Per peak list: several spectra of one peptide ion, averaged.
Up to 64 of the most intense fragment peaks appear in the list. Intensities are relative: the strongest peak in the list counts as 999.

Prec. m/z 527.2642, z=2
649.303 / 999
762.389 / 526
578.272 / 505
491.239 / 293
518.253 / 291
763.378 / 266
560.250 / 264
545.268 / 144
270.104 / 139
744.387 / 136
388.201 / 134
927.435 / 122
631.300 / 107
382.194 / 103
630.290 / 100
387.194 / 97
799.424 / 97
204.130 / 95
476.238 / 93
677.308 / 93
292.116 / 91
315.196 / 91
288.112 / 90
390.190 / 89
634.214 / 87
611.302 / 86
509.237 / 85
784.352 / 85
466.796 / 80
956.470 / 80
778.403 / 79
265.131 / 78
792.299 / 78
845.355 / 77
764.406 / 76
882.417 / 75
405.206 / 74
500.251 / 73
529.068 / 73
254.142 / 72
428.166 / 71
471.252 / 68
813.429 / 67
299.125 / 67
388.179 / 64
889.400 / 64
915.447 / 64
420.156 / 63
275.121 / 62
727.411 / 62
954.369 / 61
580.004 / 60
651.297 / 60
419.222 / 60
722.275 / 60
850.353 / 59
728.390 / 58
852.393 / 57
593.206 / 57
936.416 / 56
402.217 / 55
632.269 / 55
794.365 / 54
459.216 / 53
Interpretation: QYLASTGEGK
Conf.: near certain, 99%
Alternatives: none in contention
Modifications: none
Calculated mass: 1052.5138 Da
Share of listed intensity explained: 56%
Residues the ladder does not order: Q1-Y2, G7-E8, G9-K10
Fragment matches: 204.130: y2, 270.104: internal TGE-H2O, 288.112: internal TGE, 292.116: b2, 387.194: b3-H2O, 388.179: b3-NH3, 390.190: y4, 405.206: b3, 459.216: b4-NH3, 476.238: b4, 491.239: y5, 518.253: precursor-H2O 2+, 545.268: b5-H2O, 560.250: y6-H2O, 578.272: y6, 631.300: y7-H2O, 632.269: y7-NH3, 649.303: y7, 744.387: y8-H2O, 762.389: y8, 889.400: b9-H2O

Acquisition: The sample derives from Zea mays. Fragment ions were generated by CID.